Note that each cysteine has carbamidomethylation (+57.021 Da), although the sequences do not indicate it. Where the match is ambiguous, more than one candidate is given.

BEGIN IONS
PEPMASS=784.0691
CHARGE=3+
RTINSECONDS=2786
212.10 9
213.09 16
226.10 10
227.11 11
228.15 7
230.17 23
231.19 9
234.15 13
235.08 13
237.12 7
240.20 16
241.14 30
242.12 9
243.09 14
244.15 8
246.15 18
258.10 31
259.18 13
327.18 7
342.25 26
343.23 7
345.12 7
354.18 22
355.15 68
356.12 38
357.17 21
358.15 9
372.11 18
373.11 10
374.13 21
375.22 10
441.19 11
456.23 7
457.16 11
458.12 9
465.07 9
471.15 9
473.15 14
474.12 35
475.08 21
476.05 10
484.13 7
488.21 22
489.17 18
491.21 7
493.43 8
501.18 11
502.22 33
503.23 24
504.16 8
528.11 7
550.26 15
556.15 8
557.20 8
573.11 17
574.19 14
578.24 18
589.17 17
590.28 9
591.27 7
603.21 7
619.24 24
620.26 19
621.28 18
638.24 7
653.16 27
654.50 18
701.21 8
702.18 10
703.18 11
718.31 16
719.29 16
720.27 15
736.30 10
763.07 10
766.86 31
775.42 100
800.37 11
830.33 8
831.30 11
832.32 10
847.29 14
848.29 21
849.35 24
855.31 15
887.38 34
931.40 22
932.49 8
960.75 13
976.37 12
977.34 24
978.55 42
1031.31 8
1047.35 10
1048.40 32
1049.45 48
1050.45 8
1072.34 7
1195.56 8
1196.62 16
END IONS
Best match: LLDVHPQGAISFSGKFPDM[Oxidation]FK
Probability correct: 0.99
Theoretical neutral mass: 2349.1827 Da | Precursor error: +1.2 ppm | Share of listed intensity explained: 17% | Bonds covered: 8 of 20 | Protein's organism: Bacillus subtilis | Stretches of unproven order: V4-H5, P6-A9, I10-F12, S13-K15, D18-K21
Fragment matches:
m/z 227.11: b2+
m/z 327.18: y5++
m/z 342.25: b3+
m/z 441.19: y3+ or b4+
m/z 474.12: y12+++
m/z 556.15: y4+
m/z 578.24: b5+
m/z 653.16: y5+
m/z 701.21: y12-H2O++
m/z 766.86: b15-H2O++
m/z 800.37: y6+
m/z 849.35: b16++
m/z 887.38: y16++
m/z 931.40: b9+
m/z 932.49: b9+ iso1
m/z 1072.34: y9+

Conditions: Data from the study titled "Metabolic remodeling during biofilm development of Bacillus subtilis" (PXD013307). The sample was sourced from Bacillus subtilis subsp. subtilis NCIB 3610 = ATCC 6051 = DSM 10. Recorded for this sample: strain: NCIB 3610; material: pellicle biofilm cells; time: 28 h. enzyme=trypsin. The fragmentation method was HCD. The fragment scans are low resolution (about ±0.5 m/z).